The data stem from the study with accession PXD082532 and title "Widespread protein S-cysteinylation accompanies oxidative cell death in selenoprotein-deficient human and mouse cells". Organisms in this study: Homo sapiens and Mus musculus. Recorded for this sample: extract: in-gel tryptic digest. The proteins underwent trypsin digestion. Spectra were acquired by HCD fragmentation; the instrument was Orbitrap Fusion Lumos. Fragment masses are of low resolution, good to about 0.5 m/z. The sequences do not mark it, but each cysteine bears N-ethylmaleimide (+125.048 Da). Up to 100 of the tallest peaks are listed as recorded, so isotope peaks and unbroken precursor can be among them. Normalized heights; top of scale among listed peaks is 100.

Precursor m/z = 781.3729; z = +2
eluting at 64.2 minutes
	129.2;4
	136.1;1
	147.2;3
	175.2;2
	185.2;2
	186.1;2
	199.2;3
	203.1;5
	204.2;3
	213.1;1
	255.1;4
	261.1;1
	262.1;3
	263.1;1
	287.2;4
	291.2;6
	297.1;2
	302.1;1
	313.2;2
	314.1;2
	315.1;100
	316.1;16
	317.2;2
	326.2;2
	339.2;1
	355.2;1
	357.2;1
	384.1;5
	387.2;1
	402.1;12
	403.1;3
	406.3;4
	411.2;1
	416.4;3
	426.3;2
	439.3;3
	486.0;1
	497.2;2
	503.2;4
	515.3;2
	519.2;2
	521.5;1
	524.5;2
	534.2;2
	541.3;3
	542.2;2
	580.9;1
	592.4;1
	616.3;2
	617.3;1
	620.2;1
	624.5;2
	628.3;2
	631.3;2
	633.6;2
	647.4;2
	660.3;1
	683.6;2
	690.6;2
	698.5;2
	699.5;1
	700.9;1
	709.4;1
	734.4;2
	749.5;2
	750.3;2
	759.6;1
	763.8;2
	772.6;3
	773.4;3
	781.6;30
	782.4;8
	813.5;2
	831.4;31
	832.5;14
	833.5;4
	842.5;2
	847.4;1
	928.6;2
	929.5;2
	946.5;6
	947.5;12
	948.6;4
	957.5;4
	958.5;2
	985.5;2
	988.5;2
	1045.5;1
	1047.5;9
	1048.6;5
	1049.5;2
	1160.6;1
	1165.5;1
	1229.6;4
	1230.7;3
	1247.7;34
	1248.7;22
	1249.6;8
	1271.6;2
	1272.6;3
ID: YESLTDPSKLDSGK + a sodium ion in place of a proton (+21.982 Da) (site open) (highly likely)
Annotation: 129.2 y1-H2O, 147.2 y1, 204.2 y2, 287.2 a2, 291.2 y3, 297.1 b2-H2O, 315.1 b2, 384.1 b3-H2O, 402.1 b3, 403.1 b3 iso1, 406.3 y4, 416.4 y8^2, 515.3 b4, 813.5 y8-H2O, 831.4 y8, 832.5 y8 iso1, 928.6 y9-H2O, 946.5 y9, 1047.5 y10, 1048.6 y10 iso1, 1229.6 y12-H2O, 1247.7 y12, 1248.7 y12 iso1, 1271.6 b11